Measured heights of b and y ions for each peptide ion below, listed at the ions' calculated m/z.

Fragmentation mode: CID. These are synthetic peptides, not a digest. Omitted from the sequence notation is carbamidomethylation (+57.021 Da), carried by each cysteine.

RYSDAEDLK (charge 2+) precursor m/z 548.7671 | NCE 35
260.197 <46>[y2] 261.619 <5>[b4++]
375.224 <6>[y3] 522.231 <31>[b4]
575.304 <23>[y5] 593.268 <3>[b5]
722.310 <12>[b6] 837.337 <100>[b7]
940.426 <2>[y8] 950.421 <24>[b8]

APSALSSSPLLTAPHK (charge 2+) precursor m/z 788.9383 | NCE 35
256.129 <5>[b3] 284.172 <4>[y2]
327.166 <8>[b4] 381.224 <27>[y3]
438.769 <3>[y8++] 440.250 <12>[b5]
452.262 <19>[y4] 482.285 <3>[y9++]
525.801 <3>[y10++] 527.282 <9>[b6]
553.309 <25>[y5] 569.317 <4>[y11++]
614.314 <5>[b7] 625.859 <3>[y12++]
661.377 <7>[y13++] 666.393 <25>[y6]
701.346 <11>[b8] 704.893 <11>[y14++]
715.886 <7>[b15++] 753.420 <30>[y15++]
779.477 <98>[y7] 876.530 <75>[y8]
911.483 <6>[b10] 963.562 <43>[y9]
1024.567 <12>[b11] 1050.594 <54>[y10]
1125.615 <9>[b12] 1137.626 <100>[y11]
1196.652 <17>[b13] 1250.710 <23>[y12]
1293.705 <2>[b14] 1321.747 <4>[y13]
1408.779 <8>[y14] 1430.764 <5>[b15]

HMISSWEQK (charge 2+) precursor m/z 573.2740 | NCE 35
269.107 <47>[b2] 275.171 <8>[y2]
382.191 <11>[b3] 404.214 <2>[y3]
469.223 <3>[b4] 556.255 <6>[b5]
590.293 <3>[y4] 677.325 <7>[y5]
742.334 <7>[b6] 764.357 <39>[y6]
871.377 <24>[b7] 877.441 <100>[y7]
999.435 <9>[b8] 1008.482 <35>[y8]

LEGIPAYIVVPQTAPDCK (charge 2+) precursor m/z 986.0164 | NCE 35
300.155 <3>[b3] 307.143 <2>[y2]
413.239 <4>[b4] 519.223 <13>[y4]
581.329 <1>[b6] 590.260 <3>[y5]
691.308 <3>[y6] 744.393 <8>[b7]
779.900 <41>[y14++] 836.442 <2>[y15++]
857.477 <7>[b8] 916.419 <100>[y8]
929.474 <1>[y17++] 956.545 <9>[b9]
1015.488 <29>[y9] 1055.614 <19>[b10]
1114.556 <27>[y10] 1227.640 <18>[y11]
1280.725 <1>[b12] 1381.773 <1>[b13]
1390.703 <6>[y12] 1452.810 <7>[b14]
1461.741 <2>[y13] 1558.793 <49>[y14]
1664.889 <1>[b16]

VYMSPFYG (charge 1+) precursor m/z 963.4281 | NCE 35
386.171 <3>[y3] 394.180 <1>[b3]
481.212 <5>[b4] 483.224 <98>[y4]
570.256 <34>[y5] 578.264 <4>[b5]
701.296 <16>[y6] 725.333 <26>[b6]
864.360 <2>[y7] 888.396 <100>[b7]

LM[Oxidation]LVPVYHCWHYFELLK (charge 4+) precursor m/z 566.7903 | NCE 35
261.127 <7>[b2] 373.281 <2>[y3]
374.211 <5>[b3] 406.731 <2>[y6++]
473.279 <4>[b4] 475.261 <5>[y7++]
478.233 <4>[y10+++] 485.265 <8>[b8++]
502.324 <3>[y4] 532.587 <3>[y11+++]
539.256 <9>[b12+++] 588.279 <1>[b13+++]
597.961 <100>[y13+++] 631.293 <20>[b14+++]
648.316 <5>[y9++] 649.392 <5>[y5]
668.988 <8>[b15+++] 669.400 <23>[b6]
706.683 <1>[b16+++] 716.845 <10>[y10++]
717.690 <13>[y16+++] 726.849 <4>[b11++]
798.377 <13>[y11++] 808.381 <2>[b12++]
812.455 <4>[y6] 847.911 <2>[y12++]
896.437 <45>[y13++] 946.437 <3>[b14++]
1002.979 <3>[b15++]

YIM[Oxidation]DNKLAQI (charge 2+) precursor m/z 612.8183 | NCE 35
260.160 <11>[y2] 277.155 <10>[b2]
331.198 <5>[y3] 401.227 <2>[y7++]
424.190 <14>[b3] 444.282 <3>[y4]
447.723 <3>[b7++] 474.745 <15>[y8++]
483.242 <5>[b8++] 531.287 <5>[y9++]
539.217 <100>[b4] 547.271 <56>[b9++]
572.377 <7>[y5] 653.260 <8>[b5]
686.420 <6>[y6] 781.355 <7>[b6]
801.446 <18>[y7] 894.439 <17>[b7]
948.482 <44>[y8] 965.476 <37>[b8]
1093.535 <5>[b9]

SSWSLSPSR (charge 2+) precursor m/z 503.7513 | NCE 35
175.119 <3>[y1] 359.204 <33>[y3]
361.151 <6>[b3] 446.236 <100>[y4]
448.183 <14>[b4] 460.235 <3>[y8++]
559.320 <32>[y5] 561.267 <25>[b5]
646.352 <45>[y6] 648.299 <15>[b6]
832.431 <12>[y7]